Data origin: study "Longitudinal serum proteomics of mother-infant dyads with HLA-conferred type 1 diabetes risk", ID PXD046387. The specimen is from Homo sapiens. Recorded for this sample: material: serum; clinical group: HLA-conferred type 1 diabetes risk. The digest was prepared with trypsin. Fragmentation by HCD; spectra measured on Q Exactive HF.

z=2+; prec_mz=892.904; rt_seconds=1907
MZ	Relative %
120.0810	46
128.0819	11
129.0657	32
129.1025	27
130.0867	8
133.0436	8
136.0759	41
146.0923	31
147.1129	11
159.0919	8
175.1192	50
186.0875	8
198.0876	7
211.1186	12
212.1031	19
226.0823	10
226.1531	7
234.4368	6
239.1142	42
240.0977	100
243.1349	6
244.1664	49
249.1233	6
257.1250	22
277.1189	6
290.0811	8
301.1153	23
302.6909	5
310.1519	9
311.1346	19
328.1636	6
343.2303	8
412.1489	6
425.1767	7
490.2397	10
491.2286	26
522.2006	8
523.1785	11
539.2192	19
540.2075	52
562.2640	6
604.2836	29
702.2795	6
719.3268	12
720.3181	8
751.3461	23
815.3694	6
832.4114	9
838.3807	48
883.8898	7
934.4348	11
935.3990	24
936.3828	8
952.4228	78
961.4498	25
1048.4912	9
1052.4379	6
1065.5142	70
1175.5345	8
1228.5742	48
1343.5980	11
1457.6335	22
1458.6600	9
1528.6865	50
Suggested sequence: QQANDYLNSFNWER 0.99
Modifications: none
Theoretical neutral mass: 1783.7914 Da
Share of listed intensity explained: 69%
Bond coverage: 11 of 13
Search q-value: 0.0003
From protein: Apolipoprotein B-100 (APOB, P04114)
Location: 2120-2133
Organism: Homo sapiens
Residues whose order the peaks leave open: W12-E13
Peak assignments: imm(F) (120.0810), imm(Y) (136.0759), imm(W) (159.0919), y1+ (175.1192), int AN (186.0875), b2-H2O+ (239.1142), b2-NH3+ (240.0977), b2+ (257.1250), int AND (301.1153), b3-H2O+ (310.1519), b3-NH3+ (311.1346), b3+ (328.1636), b4-NH3+ (425.1767), y3+ (490.2397), b5-H2O+ (539.2192), b5-NH3+ (540.2075), y4+ (604.2836), b6-H2O+ (702.2795), y11-H2O++ (720.3181), y5+ (751.3461), b7-H2O+ (815.3694), y6+ (838.3807), precursor-H2O++ (883.8898), y7-H2O+ (934.4348), y7-NH3+ (935.3990), y7+ (952.4228), y8-NH3+ (1048.4912), y8+ (1065.5142), y9+ (1228.5742), y10+ (1343.5980), y11+ (1457.6335), y12+ (1528.6865)